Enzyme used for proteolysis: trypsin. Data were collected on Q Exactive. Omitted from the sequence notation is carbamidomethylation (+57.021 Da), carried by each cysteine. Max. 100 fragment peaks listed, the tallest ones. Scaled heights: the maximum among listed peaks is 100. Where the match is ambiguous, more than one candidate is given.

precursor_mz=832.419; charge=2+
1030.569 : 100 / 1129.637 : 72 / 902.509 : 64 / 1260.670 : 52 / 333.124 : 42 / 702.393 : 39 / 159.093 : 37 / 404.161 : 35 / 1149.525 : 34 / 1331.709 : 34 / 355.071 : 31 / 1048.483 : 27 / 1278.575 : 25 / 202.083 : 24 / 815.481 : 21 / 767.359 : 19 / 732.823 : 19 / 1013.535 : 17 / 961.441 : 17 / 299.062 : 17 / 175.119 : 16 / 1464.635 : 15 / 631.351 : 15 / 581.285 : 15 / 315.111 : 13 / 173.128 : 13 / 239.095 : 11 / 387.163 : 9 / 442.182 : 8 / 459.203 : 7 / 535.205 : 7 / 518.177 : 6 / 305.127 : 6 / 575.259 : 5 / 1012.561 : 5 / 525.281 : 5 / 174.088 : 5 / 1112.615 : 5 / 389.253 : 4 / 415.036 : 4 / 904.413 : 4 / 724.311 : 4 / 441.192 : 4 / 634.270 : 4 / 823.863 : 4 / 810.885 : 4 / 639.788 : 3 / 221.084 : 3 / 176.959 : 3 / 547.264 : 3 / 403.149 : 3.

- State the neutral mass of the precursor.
  It comes to 1662.823 Da, via (m/z − 1.00728) × 2.

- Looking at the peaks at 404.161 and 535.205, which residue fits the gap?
  The step is 131.044; methionine (M) has residue mass 131.040 and matches it.

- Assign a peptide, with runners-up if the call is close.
    NSMAMVQSIANQTLR	confident

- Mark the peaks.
  174.09 a2
175.12 y1
202.08 b2
305.13 a3
315.11 b3-H2O
333.12 b3
389.25 y3
404.16 b4
518.18 b5-NH3
535.21 b5
631.35 y5
634.27 b6
702.39 y6
815.48 y7
902.51 y8
1012.56 y9-H2O
1013.54 y9-NH3
1030.57 y9
1112.62 y10-NH3
1129.64 y10
1260.67 y11
1331.71 y12
Another precursor seems to contribute: SLWETSGHWGWYR/2 at m/z 832.89, with y4 581.29, y7 961.44, y8 1048.48, y9 1149.53, y10 1278.58